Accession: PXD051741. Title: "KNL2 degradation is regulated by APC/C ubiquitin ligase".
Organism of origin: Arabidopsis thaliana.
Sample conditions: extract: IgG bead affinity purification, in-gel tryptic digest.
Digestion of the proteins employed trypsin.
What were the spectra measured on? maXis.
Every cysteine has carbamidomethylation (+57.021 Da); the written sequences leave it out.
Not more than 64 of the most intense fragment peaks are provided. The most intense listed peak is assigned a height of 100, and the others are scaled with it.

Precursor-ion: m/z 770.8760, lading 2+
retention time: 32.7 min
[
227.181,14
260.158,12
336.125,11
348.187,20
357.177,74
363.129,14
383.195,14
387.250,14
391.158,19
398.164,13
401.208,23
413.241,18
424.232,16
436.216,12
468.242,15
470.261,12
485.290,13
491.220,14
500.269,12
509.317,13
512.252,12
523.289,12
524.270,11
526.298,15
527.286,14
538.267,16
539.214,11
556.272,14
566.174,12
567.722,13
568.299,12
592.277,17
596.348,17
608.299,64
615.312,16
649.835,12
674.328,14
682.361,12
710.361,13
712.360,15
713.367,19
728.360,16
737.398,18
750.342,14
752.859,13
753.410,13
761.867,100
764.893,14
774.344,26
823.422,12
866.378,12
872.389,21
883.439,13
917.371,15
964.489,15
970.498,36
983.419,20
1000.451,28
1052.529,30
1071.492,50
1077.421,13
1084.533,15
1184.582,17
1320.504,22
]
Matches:
#1 QDLLAQCGEHLEK (confidence 99%)
Calculated monoisotopic mass: 1539.7351 Da | Mass error: +1.5 ppm | Share of listed intensity explained: 32% | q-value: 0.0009 | Source protein: 26S proteasome non-ATPase regulatory subunit 2 homolog A (RPN1A, Q9SIV2) | Taxon: Arabidopsis thaliana | Measured neutral mass: 1539.737 Da
Labelled peaks: p-H2O++ 761.867; b3+ 357.177; y9+ 1071.492; y8+ 1000.451; y7+ 872.389; y8-NH3+ 983.419; int. DLLA 413.241; y10+ 1184.582; y4+ 526.298; y6+ 712.360; b4+ 470.261; b5-H2O+ 523.289; b5-NH3+ 524.270